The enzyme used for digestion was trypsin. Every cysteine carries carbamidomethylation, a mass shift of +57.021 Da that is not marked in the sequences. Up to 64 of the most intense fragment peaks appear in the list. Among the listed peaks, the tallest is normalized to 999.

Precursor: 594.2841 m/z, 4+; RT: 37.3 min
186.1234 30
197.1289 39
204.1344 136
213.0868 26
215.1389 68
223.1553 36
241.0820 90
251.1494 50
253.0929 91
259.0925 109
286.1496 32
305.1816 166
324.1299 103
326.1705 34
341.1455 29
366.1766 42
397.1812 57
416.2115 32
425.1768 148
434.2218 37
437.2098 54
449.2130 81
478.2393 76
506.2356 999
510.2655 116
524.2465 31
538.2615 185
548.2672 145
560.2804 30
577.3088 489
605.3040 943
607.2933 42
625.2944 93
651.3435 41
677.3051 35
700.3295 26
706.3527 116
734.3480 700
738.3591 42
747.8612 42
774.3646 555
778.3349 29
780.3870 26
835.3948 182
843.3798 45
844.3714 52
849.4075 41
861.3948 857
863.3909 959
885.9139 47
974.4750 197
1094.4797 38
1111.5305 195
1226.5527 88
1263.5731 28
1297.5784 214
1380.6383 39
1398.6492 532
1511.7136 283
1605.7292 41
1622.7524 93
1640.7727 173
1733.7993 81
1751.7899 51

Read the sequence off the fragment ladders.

The neutral mass is 2373.107 Da for the 4+ precursor at m/z 594.2841.

y series, read from the C-terminus, starting from water plus a proton (19.018):
y2 204.1344: +185.1166 = a gap that may be G + K (this step gives no order)
y3 305.1816: +101.0472 = T
y4 434.2218: +129.0402 = E
y5 548.2672: +114.0454 = N
y6 677.3051: +129.0379 = E
y7 774.3646: +97.0595 = P
y8 861.3948: +87.0302 = S
y9 974.4750: +113.0802 = L/I
y10 1111.5305: +137.0555 = H
y11 1226.5527: +115.0222 = D
y12 1297.5784: +71.0257 = A
y14 1511.7136: +214.1352 = a gap that may be L/I + T (this step gives no order)
y15 1640.7727: +129.0591 = E
Spacing between the final y ion and MH+: 733.34 = a gap that this step does not resolve

b series from the N-terminal end, starting value H+ (1.007):
b2 286.1496: +285.1423 = a gap that may be E + R, or V + W (this step gives no order)
b3 449.2130: +163.0634 = Y
b4 506.2356: +57.0226 = G
b5 605.3040: +99.0684 = V
b6 734.3480: +129.0440 = E
b7 863.3909: +129.0429 = E
b? 1263.5731: +400.1822 = a gap that this step does not resolve

The steps fix <285.1423>YGVEE<214.1352>ADHLSPENET<185.1166>, where a mass stands for residues that they leave open. Each L may be isoleucine.

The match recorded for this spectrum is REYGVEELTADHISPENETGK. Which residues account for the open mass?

285.1423: RE, 285.144 by calculation
214.1352: LT, 214.132 by calculation
185.1166: GK, 185.116 by calculation
Its calculated mass is 2373.108 Da, and the precursor gives 2373.107.

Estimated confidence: high, 99%
Peaks accounted for: 506.2356: b4 | 863.3909: b7 | 605.3040: b5 | 861.3948: y8 | 734.3480: b6 | 774.3646: y7 | 1398.6492: y13 | 577.3088: a5 | 1511.7136: y14 | 1297.5784: y12 | 974.4750: y9 | 1111.5305: y10 | 835.3948: a7 | 1640.7727: y15 | 305.1816: y3 | 425.1768: TADH internal | 548.2672: y5 | 204.1344: y2 | 706.3527: a6 | 259.0925: EE internal | 324.1299: ADH internal | 1622.7524: y15-18 | 253.0929: DH internal | 241.0820: EE-18 internal | 1226.5527: y11 | 449.2130: b3 | 478.2393: a4 | 215.1389: LT internal | 437.2098: ADHI internal | 844.3714: y8-17 | 1751.7899: y16-18 | 251.1494: HI internal | 843.3798: y8-18 | 366.1766: DHI internal | 747.8612: y14-17^2 | 849.4075: b15^2 | 197.1289: LT-18 internal | 1380.6383: y13-18 | 434.2218: y4 | 223.1553: HI-28 internal | 677.3051: y6 | 416.2115: y4-18 | 286.1496: b2 | 186.1234: y2-18 | 341.1455: PEN internal | 1263.5731: b11